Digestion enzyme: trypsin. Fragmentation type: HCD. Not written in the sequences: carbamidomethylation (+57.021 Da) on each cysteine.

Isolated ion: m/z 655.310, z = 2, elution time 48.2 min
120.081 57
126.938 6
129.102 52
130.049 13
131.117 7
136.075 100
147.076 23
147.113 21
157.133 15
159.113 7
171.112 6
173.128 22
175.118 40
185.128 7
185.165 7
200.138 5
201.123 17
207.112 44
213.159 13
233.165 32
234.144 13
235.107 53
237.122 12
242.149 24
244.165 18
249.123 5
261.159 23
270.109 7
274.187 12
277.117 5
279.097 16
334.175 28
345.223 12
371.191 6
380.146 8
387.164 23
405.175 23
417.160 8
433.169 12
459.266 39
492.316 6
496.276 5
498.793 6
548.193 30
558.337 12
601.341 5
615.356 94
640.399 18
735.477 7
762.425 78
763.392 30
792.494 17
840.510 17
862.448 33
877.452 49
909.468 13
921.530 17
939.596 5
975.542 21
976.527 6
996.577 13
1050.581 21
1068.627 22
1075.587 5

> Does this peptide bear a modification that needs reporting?
Yes, the peptide is modified: cyclisation to pyroglutamate on the N-terminus.

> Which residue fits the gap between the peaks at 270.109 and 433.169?
Here the gap is 163.060, a match for tyrosine (Y) with its residue mass of 163.063.

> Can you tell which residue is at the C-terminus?
Arginine, i.e. R.

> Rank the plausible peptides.
(pyro)-QGTYDFGVNAVR (99%)

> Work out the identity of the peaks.
120.081: imm F
136.075: imm Y
175.118: y1
270.109: b3
274.187: y2
345.223: y3
380.146: int. TYD
405.175: a4
433.169: b4
459.266: y4
548.193: b5
558.337: y5
615.356: y6
762.425: y7
877.452: y8

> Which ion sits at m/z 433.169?
The ion b4 gives the peak at m/z 433.169; it corresponds to the first 4 residues (QGTY), charge 1+.

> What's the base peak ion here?
The ion imm Y gives the peak at m/z 136.075; it corresponds to the immonium ion of tyrosine.

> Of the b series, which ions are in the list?
b3, b4 and b5.